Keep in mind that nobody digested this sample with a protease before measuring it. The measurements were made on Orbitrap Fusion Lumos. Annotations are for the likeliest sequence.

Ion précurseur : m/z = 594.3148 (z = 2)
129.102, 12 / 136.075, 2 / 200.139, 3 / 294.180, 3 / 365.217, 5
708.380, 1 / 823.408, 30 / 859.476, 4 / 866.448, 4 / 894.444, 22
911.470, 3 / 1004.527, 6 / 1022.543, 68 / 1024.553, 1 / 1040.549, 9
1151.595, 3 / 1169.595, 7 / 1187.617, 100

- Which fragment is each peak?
  294.18 -> y2, 365.22 -> y3, 1024.55 -> y8, 708.38 -> b5, 823.41 -> b6, 894.44 -> b7, 1022.54 -> b8, 1004.53 -> b8-H2O, 866.45 -> a7, 1187.62 -> precursor, 200.14 -> internal-AK, 136.08 -> immonium Y

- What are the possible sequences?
  YPRKYDAKF
Est. probability: 0.99

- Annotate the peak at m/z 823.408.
  m/z 823.408, ion b6, the first 6 residues (YPRKYD), charge 1+.